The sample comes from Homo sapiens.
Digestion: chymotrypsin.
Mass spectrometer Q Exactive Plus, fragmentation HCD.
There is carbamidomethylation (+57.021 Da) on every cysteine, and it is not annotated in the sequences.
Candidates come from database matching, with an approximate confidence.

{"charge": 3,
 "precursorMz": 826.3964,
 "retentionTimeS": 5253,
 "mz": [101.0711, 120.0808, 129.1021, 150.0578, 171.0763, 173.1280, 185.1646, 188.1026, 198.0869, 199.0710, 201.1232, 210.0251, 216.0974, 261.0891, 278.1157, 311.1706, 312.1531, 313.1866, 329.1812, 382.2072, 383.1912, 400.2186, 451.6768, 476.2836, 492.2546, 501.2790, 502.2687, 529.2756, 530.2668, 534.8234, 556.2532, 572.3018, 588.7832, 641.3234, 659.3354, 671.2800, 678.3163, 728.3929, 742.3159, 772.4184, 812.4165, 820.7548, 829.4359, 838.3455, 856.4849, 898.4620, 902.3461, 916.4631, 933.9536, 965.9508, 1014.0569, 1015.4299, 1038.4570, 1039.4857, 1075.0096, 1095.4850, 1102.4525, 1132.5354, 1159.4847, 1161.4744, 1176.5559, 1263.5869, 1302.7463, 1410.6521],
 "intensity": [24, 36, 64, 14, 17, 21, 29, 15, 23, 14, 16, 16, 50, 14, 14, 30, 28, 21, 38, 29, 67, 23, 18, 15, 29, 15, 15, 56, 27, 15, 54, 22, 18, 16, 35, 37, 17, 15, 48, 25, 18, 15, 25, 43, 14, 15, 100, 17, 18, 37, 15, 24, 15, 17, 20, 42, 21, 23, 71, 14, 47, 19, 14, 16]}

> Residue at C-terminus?
Residue: tyrosine (Y).

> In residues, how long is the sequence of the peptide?
Number of residues: 23.

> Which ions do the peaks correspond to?
556.2532: y4
671.2800: y5
742.3159: y6
902.3461: y7
451.6768: y7++
1015.4299: y8
1102.4525: y9
1159.4847: y10
965.9508: y18++
1039.4857: y19++
1075.0096: y20++
216.0974: b2
329.1812: b3
400.2186: b4
492.2546: y4-CH4SO
678.3163: y6-CH4SO
838.3455: y7-CH4SO
1095.4850: y10-CH4SO
933.9536: y18-CH4SO++
198.0869: b2-H2O
199.0710: b2-NH3
311.1706: b3-H2O
312.1531: b3-NH3
382.2072: b4-H2O
383.1912: b4-NH3
529.2756: b5-H2O
101.0711: a1
188.1026: a2
173.1280: internal-SI-CO
201.1232: internal-SI
313.1866: internal-PSK
572.3018: internal-PSKTSA
120.0808: immonium F

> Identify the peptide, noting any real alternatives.
QSIAFPSKTSASIGSLCADARM[+15.9949]Y (0.99)

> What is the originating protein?
Myelin proteolipid protein (PLP1, P60201), residues 185 to 207.